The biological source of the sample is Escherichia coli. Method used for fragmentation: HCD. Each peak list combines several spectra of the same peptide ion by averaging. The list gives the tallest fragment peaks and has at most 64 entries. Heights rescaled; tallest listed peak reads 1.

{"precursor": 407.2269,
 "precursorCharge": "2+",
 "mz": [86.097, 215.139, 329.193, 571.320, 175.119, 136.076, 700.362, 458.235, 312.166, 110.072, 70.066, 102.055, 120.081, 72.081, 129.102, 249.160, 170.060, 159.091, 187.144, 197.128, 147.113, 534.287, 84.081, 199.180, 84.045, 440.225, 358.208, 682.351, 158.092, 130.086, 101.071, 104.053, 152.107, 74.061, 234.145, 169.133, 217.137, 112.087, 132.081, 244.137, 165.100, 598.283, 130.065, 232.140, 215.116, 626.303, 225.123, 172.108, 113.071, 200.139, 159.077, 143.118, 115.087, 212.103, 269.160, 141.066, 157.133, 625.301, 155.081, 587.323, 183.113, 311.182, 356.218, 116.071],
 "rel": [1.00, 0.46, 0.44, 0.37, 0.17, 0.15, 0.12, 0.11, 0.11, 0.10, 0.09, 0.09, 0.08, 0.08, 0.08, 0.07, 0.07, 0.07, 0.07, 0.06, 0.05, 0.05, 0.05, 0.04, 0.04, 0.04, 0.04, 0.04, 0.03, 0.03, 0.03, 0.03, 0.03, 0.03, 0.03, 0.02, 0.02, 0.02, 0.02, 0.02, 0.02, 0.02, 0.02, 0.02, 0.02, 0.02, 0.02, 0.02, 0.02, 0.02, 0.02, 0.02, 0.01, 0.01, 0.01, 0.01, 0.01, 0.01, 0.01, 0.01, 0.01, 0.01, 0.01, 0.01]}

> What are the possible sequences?
* LEIEPGR	99%

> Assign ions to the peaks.
86.097 [imm(L/I)], 215.139 [a2], 329.193 [y3], 571.320 [y5], 175.119 [y1], 700.362 [y6], 458.235 [y4], 312.166 [y3-NH3], 70.066 [imm(P)], 102.055 [imm(E)], 84.045 [imm(E-H2O)], 440.225 [y4-H2O], 682.351 [y6-H2O], 158.092 [y1-NH3], 112.087 [imm(R-NH3)], 232.140 [y2], 215.116 [y2-NH3], 225.123 [b2-H2O], 155.081 [internal PG], 311.182 [y3-H2O], 356.218 [b3]

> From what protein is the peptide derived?
Diaminopimelate decarboxylase (lysA, P00861), residues 265 to 271.